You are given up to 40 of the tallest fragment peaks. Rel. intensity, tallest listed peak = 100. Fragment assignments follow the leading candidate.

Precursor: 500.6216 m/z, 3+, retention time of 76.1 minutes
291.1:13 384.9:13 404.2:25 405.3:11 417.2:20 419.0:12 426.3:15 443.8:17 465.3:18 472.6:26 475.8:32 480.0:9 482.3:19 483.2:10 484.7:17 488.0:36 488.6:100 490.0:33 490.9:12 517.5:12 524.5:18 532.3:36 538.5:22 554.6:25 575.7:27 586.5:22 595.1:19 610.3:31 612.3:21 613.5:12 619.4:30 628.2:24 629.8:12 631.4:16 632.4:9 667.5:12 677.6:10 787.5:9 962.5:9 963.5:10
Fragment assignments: {"y4": 532.3, "y5": 631.4, "b6": 667.5, "b7^2": 384.9, "b9^2": 484.7, "b9-18^2": 475.8, "y3 or y7^2": 417.2}
Rank 1: IMLPLVTTVDEIR (highly likely, 90%)
PTMs: none
Calculated mass: 1498.8429 Da
Mass error: +0.0 ppm
Cleavages seen: 4 of 12
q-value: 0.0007
From protein: Phosphoenolpyruvate-protein phosphotransferase (SAMN02745229_00590, A0A1M5TQV7)

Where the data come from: Enzymatic digestion was performed using trypsin. Fragmentation used: CID. The fragment scans are low resolution (about ±0.5 m/z).